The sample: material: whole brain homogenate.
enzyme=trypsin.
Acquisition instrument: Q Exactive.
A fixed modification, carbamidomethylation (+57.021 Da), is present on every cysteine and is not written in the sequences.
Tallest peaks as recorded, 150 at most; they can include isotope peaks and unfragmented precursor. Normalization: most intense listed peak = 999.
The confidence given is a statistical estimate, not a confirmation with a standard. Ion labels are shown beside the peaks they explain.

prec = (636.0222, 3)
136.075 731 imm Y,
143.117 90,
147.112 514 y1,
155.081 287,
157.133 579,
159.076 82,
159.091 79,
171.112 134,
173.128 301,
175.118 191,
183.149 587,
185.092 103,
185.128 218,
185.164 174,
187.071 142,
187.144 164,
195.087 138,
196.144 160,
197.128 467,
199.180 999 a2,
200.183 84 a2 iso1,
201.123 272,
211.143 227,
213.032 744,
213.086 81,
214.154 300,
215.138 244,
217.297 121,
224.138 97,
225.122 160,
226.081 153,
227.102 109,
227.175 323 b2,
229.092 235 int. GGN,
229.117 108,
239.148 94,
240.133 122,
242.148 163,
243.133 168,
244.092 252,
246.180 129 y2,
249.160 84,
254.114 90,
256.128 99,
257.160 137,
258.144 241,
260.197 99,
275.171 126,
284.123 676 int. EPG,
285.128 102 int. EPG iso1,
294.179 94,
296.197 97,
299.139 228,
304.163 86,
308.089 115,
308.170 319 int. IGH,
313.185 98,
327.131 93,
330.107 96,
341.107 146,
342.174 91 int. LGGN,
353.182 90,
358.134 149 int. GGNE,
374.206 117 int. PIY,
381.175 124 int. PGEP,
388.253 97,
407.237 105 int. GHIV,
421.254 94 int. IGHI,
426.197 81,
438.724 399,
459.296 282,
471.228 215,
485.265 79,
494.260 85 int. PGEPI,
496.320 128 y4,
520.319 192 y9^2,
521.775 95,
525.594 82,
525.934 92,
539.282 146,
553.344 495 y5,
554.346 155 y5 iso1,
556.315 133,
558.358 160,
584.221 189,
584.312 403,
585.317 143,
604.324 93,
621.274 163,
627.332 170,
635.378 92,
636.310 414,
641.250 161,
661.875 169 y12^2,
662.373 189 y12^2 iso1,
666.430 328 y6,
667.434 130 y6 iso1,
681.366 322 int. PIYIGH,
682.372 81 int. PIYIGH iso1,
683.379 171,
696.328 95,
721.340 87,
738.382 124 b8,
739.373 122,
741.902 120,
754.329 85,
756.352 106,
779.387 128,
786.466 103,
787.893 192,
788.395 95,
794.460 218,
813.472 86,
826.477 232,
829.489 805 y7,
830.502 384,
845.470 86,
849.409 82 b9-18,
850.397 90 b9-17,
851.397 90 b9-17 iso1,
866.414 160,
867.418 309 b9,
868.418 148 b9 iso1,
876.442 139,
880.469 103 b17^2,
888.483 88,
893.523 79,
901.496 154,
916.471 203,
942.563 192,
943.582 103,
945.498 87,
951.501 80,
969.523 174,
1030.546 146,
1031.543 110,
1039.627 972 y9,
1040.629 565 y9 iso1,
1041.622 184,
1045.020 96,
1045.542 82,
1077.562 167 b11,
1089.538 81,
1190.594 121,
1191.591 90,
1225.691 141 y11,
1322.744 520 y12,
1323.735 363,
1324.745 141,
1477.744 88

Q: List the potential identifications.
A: ILGGNEPGEPIYIGHIVK 99%
Probable second peptide in the scan: QLEDDLVALQK (2+), giving 242.15 b2; 275.17 y2; 388.25 y3; 558.36 y5; 786.47 y7; 901.50 y8; 1030.55 y9